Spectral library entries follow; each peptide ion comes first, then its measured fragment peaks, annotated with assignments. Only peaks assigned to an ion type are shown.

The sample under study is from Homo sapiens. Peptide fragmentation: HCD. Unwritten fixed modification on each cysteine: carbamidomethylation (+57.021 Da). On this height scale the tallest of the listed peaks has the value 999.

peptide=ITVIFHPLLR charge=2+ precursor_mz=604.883
110.0721	43	Imm-H
120.0813	31	Imm-F
173.1295	43	internal TV-CO
175.1200	84	y(1)
185.1661	49	internal VI-CO
187.1454	155	a(2)
197.1296	226	b(2)-H2O
201.1246	80	internal TV
213.1614	36	internal VI
215.1402	196	b(2)
285.1346	72	internal FH
296.1983	537	b(3)-H2O
314.2084	178	b(3)
318.2040	177	y(5)++
391.7389	104	y(6)++
398.2215	37	internal IFH
399.2994	41	a(4)
427.2960	25	b(4)
448.2818	164	y(7)++
461.2808	34	b(8)++
497.8180	189	y(8)++
498.3432	650	y(4)
548.3401	206	y(9)++
595.8768	29	p-H2O++
635.4033	592	y(5)
782.4711	999	y(6)
895.5558	548	y(7)
994.6229	424	y(8)
P(correct): 0.99

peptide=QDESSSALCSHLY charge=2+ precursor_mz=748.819
110.0714	999	Imm-H
136.0754	265	Imm-Y
199.0711	279	internal ES-H2O
217.0819	230	internal ES
226.0822	378	b(2)-H2O
227.0654	646	b(2)-NH3
244.0918	748	b(2)
251.1496	263	internal HL
338.1816	258	internal SHL
355.1234	292	b(3)-H2O
356.1059	639	b(3)-NH3
373.1342	307	b(3)
432.2227	423	y(3)
443.1404	521	b(4)-NH3
498.2094	305	internal LCSH
519.2546	303	y(4)
592.7320	333	b(11)-H2O++
649.2745	202	b(12)-H2O++
679.2871	688	y(5)
739.8150	559	p-H2O++
740.3166	565	p-H2O++ 13C
792.3721	550	y(6)
863.4048	494	y(7)
950.4378	497	y(8)
1037.4711	477	y(9)
1124.5013	435	y(10)
1253.5425	206	y(11)
P(correct): 0.99

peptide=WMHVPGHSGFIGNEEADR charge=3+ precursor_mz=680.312
159.0914	333	Imm-W
175.1185	465	y(1)
209.1396	313	internal HV-CO
237.1333	241	internal HV
290.1307	208	a(2)
455.1843	354	b(3)
734.3228	115	y(14)-H2O++
743.3368	699	y(14)++
790.3303	999	y(7)
792.8646	229	y(15)++
903.4211	409	y(8)
1050.4899	226	y(9)
1107.5001	303	y(10)
1118.4902	241	b(10)-H2O
1194.5317	300	y(11)
1485.6649	120	y(14)
P(correct): 0.99

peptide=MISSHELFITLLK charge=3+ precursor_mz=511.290
110.0714	262	Imm-H
120.0807	846	Imm-F
129.1023	286	y(1)-H2O
130.0862	210	y(1)-NH3
147.1124	443	y(1)
187.1436	63	y(3)++
215.1386	173	internal IT
217.1366	999	a(2)
245.1313	72	b(2)
260.1964	232	y(2)
312.1294	60	internal SSH
441.1702	166	internal SSHE
474.3286	72	y(4)
557.3333	224	y(9)++
600.8469	104	y(10)++
644.3705	202	y(11)++
700.9062	157	y(12)++
847.5577	65	y(7)
976.5953	72	y(8)
P(correct): 0.99

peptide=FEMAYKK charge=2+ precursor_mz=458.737
120.0821	999	Imm-F
129.1036	435	y(1)-H2O
136.0768	157	Imm-Y
147.1138	148	y(1)
249.1257	652	a(2)
275.2101	157	y(2)
277.1209	345	b(2)
438.2737	88	y(3)
509.3113	224	y(4)
640.3527	628	y(5)
769.3990	372	y(6)
P(correct): 0.99

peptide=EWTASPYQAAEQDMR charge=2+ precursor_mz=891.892
136.0756	50	Imm-Y
159.0913	40	Imm-W
175.1185	47	y(1)
260.1245	32	internal TAS
288.1336	138	a(2)
298.1174	184	b(2)-H2O
306.1591	297	y(2)
316.1282	123	b(2)
399.1664	194	b(3)-H2O
417.1735	44	b(3)
470.2050	51	b(4)-H2O
549.2451	52	y(4)
557.2365	59	b(5)-H2O
604.7699	42	y(10)++
648.2812	35	y(11)++
749.3262	137	y(6)
820.3583	213	y(7)
931.3948	50	y(8)-NH3
948.4175	134	y(8)
1111.4843	50	y(9)
1208.5326	999	y(10)
1295.5697	402	y(11)
1366.5996	123	y(12)
1467.6561	129	y(13)
P(correct): 0.99